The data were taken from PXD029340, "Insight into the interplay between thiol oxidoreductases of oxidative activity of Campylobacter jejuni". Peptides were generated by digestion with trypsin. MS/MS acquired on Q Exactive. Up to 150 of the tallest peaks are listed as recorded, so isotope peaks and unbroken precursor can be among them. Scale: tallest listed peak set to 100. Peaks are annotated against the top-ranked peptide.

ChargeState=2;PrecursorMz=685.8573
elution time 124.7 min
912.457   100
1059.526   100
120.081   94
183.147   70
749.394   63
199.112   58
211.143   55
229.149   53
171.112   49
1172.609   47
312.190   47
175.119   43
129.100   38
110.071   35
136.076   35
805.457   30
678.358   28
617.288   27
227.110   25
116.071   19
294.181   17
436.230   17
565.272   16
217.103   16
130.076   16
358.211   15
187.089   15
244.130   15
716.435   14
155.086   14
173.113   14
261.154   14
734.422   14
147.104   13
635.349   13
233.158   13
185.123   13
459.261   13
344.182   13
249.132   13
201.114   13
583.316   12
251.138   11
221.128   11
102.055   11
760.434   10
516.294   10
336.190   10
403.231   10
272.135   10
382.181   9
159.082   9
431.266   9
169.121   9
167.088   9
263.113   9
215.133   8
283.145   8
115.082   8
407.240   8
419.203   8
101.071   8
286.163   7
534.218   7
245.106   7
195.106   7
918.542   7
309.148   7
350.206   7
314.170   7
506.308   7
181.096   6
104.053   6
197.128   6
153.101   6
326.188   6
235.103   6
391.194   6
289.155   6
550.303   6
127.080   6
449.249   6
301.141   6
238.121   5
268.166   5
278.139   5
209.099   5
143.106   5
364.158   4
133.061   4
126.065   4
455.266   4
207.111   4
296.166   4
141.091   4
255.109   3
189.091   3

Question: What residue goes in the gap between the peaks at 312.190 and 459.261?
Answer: The spacing of 147.071 matches phenylalanine (F), whose residue mass is 147.068.

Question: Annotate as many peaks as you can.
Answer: 912.457 (y7), 1059.526 (y8), 120.081 (F immonium), 749.394 (y6), 211.143 (int PL), 171.112 (a2), 1172.609 (y9), 312.190 (b3), 175.119 (y1), 136.076 (Y immonium), 678.358 (y5), 294.181 (b3-H2O), 436.230 (y3), 565.272 (y4), 358.211 (int PLF), 459.261 (b4), 102.055 (E immonium), 272.135 (y2-NH3), 431.266 (a4), 419.203 (y3-NH3), 314.170 (int AIE), 181.096 (b2-H2O)

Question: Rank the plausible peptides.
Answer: TPLFYAIEFNR
Probability correct: 0.99

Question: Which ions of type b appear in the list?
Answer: b3 and b4.

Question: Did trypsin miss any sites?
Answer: No.

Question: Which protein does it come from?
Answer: Ankyrin repeat domain-containing protein (FZL57_01480, A0A5Y9BTX4), residues 284 to 294; the same sequence is also encoded elsewhere (other genes: 31).